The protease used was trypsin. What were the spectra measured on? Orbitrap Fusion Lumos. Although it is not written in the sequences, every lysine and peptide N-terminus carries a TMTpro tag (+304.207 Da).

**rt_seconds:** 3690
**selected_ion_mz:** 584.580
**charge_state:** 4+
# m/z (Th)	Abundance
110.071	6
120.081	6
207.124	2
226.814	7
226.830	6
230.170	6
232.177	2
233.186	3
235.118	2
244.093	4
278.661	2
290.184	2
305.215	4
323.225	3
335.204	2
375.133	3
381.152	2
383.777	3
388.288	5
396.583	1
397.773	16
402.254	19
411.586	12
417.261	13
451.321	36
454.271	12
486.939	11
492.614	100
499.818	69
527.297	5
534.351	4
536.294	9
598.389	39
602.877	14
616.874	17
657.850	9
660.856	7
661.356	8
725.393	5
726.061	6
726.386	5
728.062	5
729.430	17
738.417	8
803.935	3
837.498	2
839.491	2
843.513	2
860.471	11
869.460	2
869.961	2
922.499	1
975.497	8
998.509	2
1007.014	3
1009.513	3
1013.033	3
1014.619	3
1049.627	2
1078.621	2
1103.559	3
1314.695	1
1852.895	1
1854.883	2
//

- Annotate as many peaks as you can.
  110.071 imm. H; 120.081 imm. F; 207.124 internal-PH-CO; 235.118 internal-PH; 244.093 internal-QD; 305.215 tag ion; 375.133 internal-QDM; 381.152 internal-HQD; 397.773 b2++; 411.586 b6+++; 451.321 y1; 454.271 b7+++; 492.614 b8+++; 499.818 b4++; 536.294 b9+++; 598.389 y2; 616.874 b6++; 729.430 y3; 738.417 b8++; 803.935 b9++; 860.471 y4; 869.460 b10++; 869.961 b10++ isotope; 975.497 y5; 1103.559 y6

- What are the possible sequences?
  GKFGPHQDMMFK, probability 0.99